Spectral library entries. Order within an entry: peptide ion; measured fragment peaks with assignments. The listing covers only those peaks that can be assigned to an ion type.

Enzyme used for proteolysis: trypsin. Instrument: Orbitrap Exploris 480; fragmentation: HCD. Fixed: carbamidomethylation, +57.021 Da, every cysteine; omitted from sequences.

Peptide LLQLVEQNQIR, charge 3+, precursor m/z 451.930
(158.092,5%) "y(1)-NH3"
(175.118,55%) "y(1)"
(185.164,11%) "int(LV-CO)"
(199.179,54%) "a(2)"
(201.122,5%) "int(VE-CO)"
(213.159,9%) "int(LV)"
(214.154,19%) "int(LQ-CO)"
(227.174,27%) "b(2)"
(229.117,5%) "int(VE)"
(242.148,37%) "int(LQ)"
(243.107,8%) "int(QN)"
(271.174,7%) "y(2)-NH3"
(288.201,35%) "y(2)"
(324.189,6%) "int(LVE-H2O)"
(341.217,7%) "int(QLV)"
(342.203,5%) "int(LVE)"
(355.232,100%) "b(3)"
(399.233,7%) "y(3)-NH3"
(416.262,29%) "y(3)"
(440.319,8%) "a(4)"
(454.298,9%) "int(LQLV)"
(468.315,24%) "b(4)"
(513.272,16%) "y(4)-NH3"
(530.301,67%) "y(4)"
(555.299,6%) "y(9)-H2O++"
(641.333,36%) "y(5)-NH3"
(658.360,37%) "y(5)"
(769.388,12%) "y(6)-H2O"
(770.379,25%) "y(6)-NH3"
(787.400,34%) "y(6)"
(886.470,12%) "y(7)"
(999.551,7%) "y(8)"
Confidence: 99%

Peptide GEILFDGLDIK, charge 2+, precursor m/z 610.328
(120.080,15%) "imm(F)"
(129.102,14%) "y(1)-H2O"
(130.086,9%) "y(1)-NH3"
(147.112,25%) "y(1)"
(159.076,43%) "a(2)"
(171.112,2%) "int(GL)"
(187.070,87%) "b(2)"
(199.179,29%) "int(IL-CO)"
(201.123,6%) "int(LD-CO)"
(215.137,5%) "int(EI-CO)"
(227.173,11%) "int(IL)"
(229.117,3%) "int(LD)"
(233.163,9%) "int(LF-CO)"
(243.133,3%) "int(EI)"
(260.195,40%) "y(2)"
(261.159,5%) "int(LF)"
(263.102,10%) "int(FD)"
(272.159,16%) "a(3)"
(286.138,22%) "int(DGL)"
(300.154,67%) "b(3)"
(320.123,10%) "int(FDG)"
(375.222,22%) "y(3)"
(376.184,5%) "int(LFD)"
(385.244,3%) "a(4)"
(399.222,5%) "int(GLDI)"
(401.165,29%) "int(DGLD)"
(413.235,4%) "b(4)"
(433.204,8%) "int(LFDG)"
(488.303,5%) "y(4)"
(545.326,44%) "y(5)"
(660.352,40%) "y(6)"
(789.413,3%) "y(7)-H2O"
(807.420,100%) "y(7)"
(920.502,59%) "y(8)"
(1033.585,14%) "y(9)"
Confidence: 99%

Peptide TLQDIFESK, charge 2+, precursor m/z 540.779
(120.080,26%) "imm(F)"
(129.101,35%) "y(1)-H2O"
(130.086,17%) "y(1)-NH3"
(147.112,25%) "y(1)"
(187.143,100%) "a(2)"
(201.122,12%) "int(DI-CO)"
(215.137,13%) "b(2)"
(229.118,6%) "int(DI)"
(234.144,23%) "y(2)"
(242.149,4%) "int(LQ)"
(244.091,9%) "int(QD)"
(277.118,7%) "int(FE)"
(345.177,8%) "y(3)-H2O"
(357.174,8%) "int(LQD)"
(363.186,7%) "y(3)"
(364.149,3%) "int(FES)"
(376.188,3%) "int(DIF)"
(424.709,5%) "y(7)-H2O++"
(425.205,3%) "y(7)-NH3++"
(458.225,3%) "b(4)"
(510.253,16%) "y(4)"
(623.340,8%) "y(5)"
(738.359,16%) "y(6)"
(848.414,6%) "y(7)-H2O"
(849.392,20%) "y(7)-NH3"
(866.422,19%) "y(7)"
Confidence: 99%

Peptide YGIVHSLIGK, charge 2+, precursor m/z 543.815
(110.071,26%) "imm(H)"
(129.102,59%) "y(1)-H2O"
(130.086,20%) "y(1)-NH3"
(136.075,100%) "imm(Y)"
(143.117,12%) "int(GI-CO)"
(147.112,29%) "y(1)"
(171.112,8%) "int(GI)"
(186.123,19%) "y(2)-H2O"
(187.107,6%) "y(2)-NH3"
(193.096,10%) "a(2)"
(199.180,12%) "int(LI-CO)"
(204.133,71%) "y(2)"
(221.091,40%) "b(2)"
(225.097,12%) "int(HS)"
(227.175,6%) "int(LI)"
(237.134,12%) "int(VH)"
(317.217,17%) "y(3)"
(320.169,4%) "int(HSL-H2O)"
(324.164,8%) "int(VHS)"
(327.699,30%) "y(6)++"
(334.174,30%) "b(3)"
(338.182,14%) "int(HSL)"
(377.232,29%) "y(7)++"
(407.238,5%) "int(GIVH)"
(430.300,16%) "y(4)"
(433.773,9%) "y(8)++"
(437.248,16%) "int(IVHS)"
(451.263,17%) "int(HSLI)"
(462.285,27%) "y(9)++"
(517.331,40%) "y(5)"
(570.300,9%) "b(5)"
(636.377,12%) "y(6)-H2O"
(654.390,68%) "y(6)"
(657.330,15%) "b(6)"
(752.406,15%) "b(7)-H2O"
(753.458,45%) "y(7)"
(770.413,17%) "b(7)"
(866.537,7%) "y(8)"
(883.500,6%) "b(8)"
(923.561,19%) "y(9)"
Confidence: 99%

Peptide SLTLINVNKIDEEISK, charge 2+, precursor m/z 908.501
(129.102,61%) "y(1)-H2O"
(130.086,28%) "y(1)-NH3"
(147.112,46%) "y(1)"
(173.127,70%) "a(2)"
(187.144,23%) "int(LT-CO)"
(197.127,13%) "int(LT-H2O)"
(201.122,78%) "b(2)"
(215.138,30%) "int(LT)"
(216.133,14%) "y(2)-H2O"
(228.134,15%) "int(IN)"
(234.144,73%) "y(2)"
(284.160,75%) "b(3)-H2O"
(302.169,100%) "b(3)"
(347.228,20%) "y(3)"
(397.242,84%) "b(4)-H2O"
(415.254,43%) "b(4)"
(476.268,13%) "y(4)"
(510.328,13%) "b(5)-H2O"
(528.340,11%) "b(5)"
(605.312,25%) "y(5)"
(644.841,12%) "y(11)++"
(701.383,14%) "y(12)++"
(720.337,28%) "y(6)"
(741.456,13%) "b(7)"
(757.918,13%) "y(13)++"
(833.423,28%) "y(7)"
(899.995,12%) "p-NH3++"
(961.519,15%) "y(8)"
(1075.559,56%) "y(9)"
(1174.621,30%) "y(10)"
(1271.630,26%) "y(11)-NH3"
(1288.668,88%) "y(11)"
(1401.749,39%) "y(12)"
(1469.785,13%) "b(13)"
Confidence: 99%

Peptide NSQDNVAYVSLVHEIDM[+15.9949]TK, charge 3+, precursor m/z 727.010
(110.071,47%) "imm(H)"
(129.102,63%) "y(1)-H2O"
(130.086,23%) "y(1)-NH3"
(136.075,74%) "imm(Y)"
(147.112,48%) "y(1)"
(173.127,39%) "int(SL-CO)"
(174.087,59%) "a(2)"
(185.054,28%) "b(2)-NH3"
(186.122,27%) "int(NV-CO)"
(201.122,35%) "int(SL)"
(202.081,56%) "b(2)"
(207.111,23%) "int(AY-CO)"
(214.118,24%) "int(NV)"
(216.097,35%) "int(SQ)"
(230.076,54%) "int(DN)"
(235.107,40%) "int(AY)"
(244.091,26%) "int(QD)"
(248.159,28%) "y(2)"
(285.157,23%) "int(NVA)"
(312.125,19%) "b(3)-H2O"
(313.111,27%) "b(3)-NH3"
(329.143,48%) "int(DNV)"
(330.139,23%) "b(3)"
(358.134,18%) "int(QDN)"
(400.181,37%) "int(DNVA)"
(428.141,19%) "b(4)-NH3"
(495.216,25%) "int(HEID)"
(594.797,36%) "y(10)++"
(623.304,21%) "y(5)"
(644.329,28%) "y(11)++"
(752.350,44%) "y(6)"
(761.381,84%) "y(13)++"
(810.917,19%) "y(14)++"
(825.406,44%) "y(7)-CH4SO"
(889.404,100%) "y(7)"
(924.475,25%) "y(8)-CH4SO"
(925.448,33%) "y(16)++"
(988.476,52%) "y(8)"
(1124.594,40%) "y(10)-CH4SO"
(1188.586,65%) "y(10)"
(1223.653,25%) "y(11)-CH4SO"
(1450.706,29%) "y(12)"
Confidence: 99%